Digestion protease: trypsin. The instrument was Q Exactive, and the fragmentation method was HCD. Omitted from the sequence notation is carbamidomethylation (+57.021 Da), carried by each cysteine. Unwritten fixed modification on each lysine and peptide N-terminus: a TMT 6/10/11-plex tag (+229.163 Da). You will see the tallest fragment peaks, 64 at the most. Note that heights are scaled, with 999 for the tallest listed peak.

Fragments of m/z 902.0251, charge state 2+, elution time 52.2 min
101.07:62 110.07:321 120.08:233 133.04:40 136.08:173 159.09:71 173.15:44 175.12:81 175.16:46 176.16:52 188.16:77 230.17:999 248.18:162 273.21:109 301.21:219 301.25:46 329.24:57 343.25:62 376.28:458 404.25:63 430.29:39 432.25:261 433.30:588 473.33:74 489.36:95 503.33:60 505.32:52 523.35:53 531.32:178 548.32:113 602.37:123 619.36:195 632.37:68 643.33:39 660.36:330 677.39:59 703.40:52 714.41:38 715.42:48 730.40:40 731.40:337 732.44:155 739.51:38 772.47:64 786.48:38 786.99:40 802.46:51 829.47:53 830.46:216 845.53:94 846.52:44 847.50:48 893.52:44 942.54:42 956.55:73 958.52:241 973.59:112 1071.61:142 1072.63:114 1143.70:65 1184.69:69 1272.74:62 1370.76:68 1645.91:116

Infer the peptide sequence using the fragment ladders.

The neutral mass is 1802.036 Da for the 2+ precursor at m/z 902.0251.

y series from the C-terminal end, starting value H2O + H+ (19.018):
y1 376.28: +357.26 = K(+229.16)
y2 433.30: +57.02 = G
y3 548.32: +115.02 = D
y4 619.36: +71.04 = A
y6 845.53: +226.17 = a mass that would fit L/I + L/I
y7 973.59: +128.06 = Q
y9 1143.70: +170.11 = a gap, perhaps A + V, or G + L/I
y10 1272.74: +129.04 = E
Intact peptide (MH+) less the final y ion: 530.30 = residues left unassigned

b series, reading in from the N-terminus, initial value a proton (1.007):
b1 301.21: +300.20 = A with the terminal +229.16
b2 432.25: +131.04 = M
b3 531.32: +99.07 = V
b4 660.36: +129.04 = E
b5 731.40: +71.04 = A
b6 830.46: +99.06 = V
b7 958.52: +128.06 = Q
b8 1071.61: +113.09 = L/I
b9 1184.69: +113.08 = L/I
b(n) 1370.76: +186.07 = a gap, perhaps W, or A + D, or E + G
The gap from the last b ion to the whole peptide (MH+, less water) is 414.27, which corresponds to a gap, perhaps G + K(+229.16)

The peptide assignment is AMVEAVQLIADGK, for which the calculated mass is 1802.038 Da. The ladders do not distinguish L from I.

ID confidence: near certain, 99%
Peak labels: 376.28 y1, 433.30 y2, 548.32 y3, 619.36 y4, 845.53 y6, 973.59 y7, 1143.70 y9, 1272.74 y10, 301.21 b1, 432.25 b2, 531.32 b3, 660.36 b4, 731.40 b5, 830.46 b6, 958.52 b7, 1071.61 b8, 1184.69 b9, 1370.76 b11, 715.42 y5-NH3, 273.21 a1, 404.25 a2, 503.33 a3, 632.37 a4, 703.40 a5, 802.46 a6, 893.52 parent-NH3²⁺, 101.07 Imm-Q, 230.17 cleaved tag